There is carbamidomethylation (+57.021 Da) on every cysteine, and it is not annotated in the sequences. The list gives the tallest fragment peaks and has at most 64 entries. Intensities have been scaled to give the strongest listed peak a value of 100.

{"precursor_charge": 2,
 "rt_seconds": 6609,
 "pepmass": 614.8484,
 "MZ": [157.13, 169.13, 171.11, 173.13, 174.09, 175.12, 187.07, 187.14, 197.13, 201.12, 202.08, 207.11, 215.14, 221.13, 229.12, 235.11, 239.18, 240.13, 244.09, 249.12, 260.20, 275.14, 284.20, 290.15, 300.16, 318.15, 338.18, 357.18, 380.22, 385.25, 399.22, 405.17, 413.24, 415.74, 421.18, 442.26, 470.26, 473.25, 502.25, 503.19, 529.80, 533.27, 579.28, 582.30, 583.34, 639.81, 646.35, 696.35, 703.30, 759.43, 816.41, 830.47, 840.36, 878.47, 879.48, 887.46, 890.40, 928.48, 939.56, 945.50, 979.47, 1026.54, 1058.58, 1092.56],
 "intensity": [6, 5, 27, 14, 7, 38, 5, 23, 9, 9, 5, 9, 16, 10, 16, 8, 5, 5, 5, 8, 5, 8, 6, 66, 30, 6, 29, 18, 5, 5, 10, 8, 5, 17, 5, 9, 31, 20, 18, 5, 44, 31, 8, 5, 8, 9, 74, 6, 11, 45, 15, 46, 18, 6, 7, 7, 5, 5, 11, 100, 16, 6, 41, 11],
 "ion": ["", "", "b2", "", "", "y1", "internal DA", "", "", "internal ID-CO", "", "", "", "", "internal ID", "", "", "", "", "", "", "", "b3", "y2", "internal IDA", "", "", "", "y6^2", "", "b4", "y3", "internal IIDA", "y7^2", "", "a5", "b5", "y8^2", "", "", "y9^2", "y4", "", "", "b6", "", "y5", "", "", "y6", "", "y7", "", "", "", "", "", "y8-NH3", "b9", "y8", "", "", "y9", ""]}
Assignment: GIIDAIIKDDR (99%)
PTMs: none
Molecular formula: C53H93N15O18
Monoisotopic mass: 1227.6823 Da
Intensity explained: 66%
Bond coverage: 9 of 10
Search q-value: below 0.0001
Source protein: Porin (aq_1862, O67714)
Position in protein: 40-50
Stretches of unproven order: G1-I2

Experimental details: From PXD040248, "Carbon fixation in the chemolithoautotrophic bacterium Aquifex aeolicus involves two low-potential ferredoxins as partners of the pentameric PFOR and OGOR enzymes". The sample derives from Aquifex aeolicus. Experimental condition: strain: VF5; material: cells; medium: SME mineral medium with thiosulfate under H2/CO2; time: late exponential phase; extract: total protein extract (5% SDS), S-Trap digestion. enzyme=trypsin. Mass spectrometer: Q Exactive. Fragmentation method: HCD.